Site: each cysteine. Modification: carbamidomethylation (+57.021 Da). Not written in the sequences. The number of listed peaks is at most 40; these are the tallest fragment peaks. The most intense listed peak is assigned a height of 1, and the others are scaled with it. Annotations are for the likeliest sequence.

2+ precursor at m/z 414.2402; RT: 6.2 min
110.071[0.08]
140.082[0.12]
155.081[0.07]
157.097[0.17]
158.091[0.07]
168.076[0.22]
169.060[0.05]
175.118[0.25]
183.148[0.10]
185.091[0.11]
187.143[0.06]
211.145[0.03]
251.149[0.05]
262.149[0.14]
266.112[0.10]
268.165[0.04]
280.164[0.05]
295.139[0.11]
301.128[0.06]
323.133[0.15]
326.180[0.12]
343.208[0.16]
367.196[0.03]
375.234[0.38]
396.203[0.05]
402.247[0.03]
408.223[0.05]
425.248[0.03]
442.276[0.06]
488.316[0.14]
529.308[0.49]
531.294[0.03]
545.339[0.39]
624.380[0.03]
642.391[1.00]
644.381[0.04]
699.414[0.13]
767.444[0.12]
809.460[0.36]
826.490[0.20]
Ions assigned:
  175.118 y1
  262.149 y2
  375.234 y3
  488.316 y4
  545.339 y5
  642.391 y6
  699.414 y7
  624.380 y6-H2O
  168.076 b2-H2O
  169.060 b2-NH3
  266.112 b3-NH3
  323.133 b4-NH3
  158.091 a2
  155.081 int(GP)
  268.165 int(PGL)
Proposed sequence: QGPGLLSR 99%
Chemical formula: C35H62N12O11
Theoretical neutral mass: 826.4661 Da
Precursor mass error: -0.3 ppm
Precursor neutral mass: 826.466 Da

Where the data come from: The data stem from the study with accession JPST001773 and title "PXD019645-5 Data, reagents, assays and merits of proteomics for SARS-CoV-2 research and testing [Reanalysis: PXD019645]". Digestion was done with trypsin. The instrument in this experiment was Orbitrap Fusion Lumos.